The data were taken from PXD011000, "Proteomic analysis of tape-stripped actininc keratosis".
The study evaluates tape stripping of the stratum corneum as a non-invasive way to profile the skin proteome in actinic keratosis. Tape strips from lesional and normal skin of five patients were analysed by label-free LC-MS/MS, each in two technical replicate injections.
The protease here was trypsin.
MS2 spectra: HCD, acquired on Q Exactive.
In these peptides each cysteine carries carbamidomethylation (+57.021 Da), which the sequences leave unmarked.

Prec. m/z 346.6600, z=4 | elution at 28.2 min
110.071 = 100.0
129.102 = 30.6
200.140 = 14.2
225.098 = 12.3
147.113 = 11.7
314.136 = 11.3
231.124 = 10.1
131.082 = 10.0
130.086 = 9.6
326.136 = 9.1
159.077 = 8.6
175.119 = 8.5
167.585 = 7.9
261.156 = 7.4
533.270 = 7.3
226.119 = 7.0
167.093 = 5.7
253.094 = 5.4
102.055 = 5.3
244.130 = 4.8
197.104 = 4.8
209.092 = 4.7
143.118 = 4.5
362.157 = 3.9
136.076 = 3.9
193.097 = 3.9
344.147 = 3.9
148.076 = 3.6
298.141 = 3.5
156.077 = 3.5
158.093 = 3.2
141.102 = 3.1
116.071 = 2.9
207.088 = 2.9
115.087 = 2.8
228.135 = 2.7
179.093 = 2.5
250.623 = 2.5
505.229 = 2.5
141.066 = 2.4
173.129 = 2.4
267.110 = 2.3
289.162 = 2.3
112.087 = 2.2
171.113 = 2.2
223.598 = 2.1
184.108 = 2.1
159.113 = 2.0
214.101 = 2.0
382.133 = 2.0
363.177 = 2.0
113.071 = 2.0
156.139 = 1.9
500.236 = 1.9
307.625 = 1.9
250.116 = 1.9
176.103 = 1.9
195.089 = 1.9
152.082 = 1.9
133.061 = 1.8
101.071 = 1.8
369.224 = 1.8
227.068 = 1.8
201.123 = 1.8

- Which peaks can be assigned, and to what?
  m/z 147.11: y1
m/z 261.16: y2
m/z 131.08: y2 2+
m/z 505.23: y4
m/z 225.10: b2
m/z 362.16: b3
m/z 307.63: b5 2+
m/z 129.10: y1-H2O
m/z 130.09: y1-NH3
m/z 244.13: y2-NH3
m/z 207.09: b2-H2O
m/z 344.15: b3-H2O
m/z 197.10: a2
m/z 253.09: internal-HD
m/z 267.11: internal-HE
m/z 382.13: internal-HED
m/z 102.06: imm E
m/z 110.07: imm H

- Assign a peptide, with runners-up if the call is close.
  HSHHDKHEDNK (confident)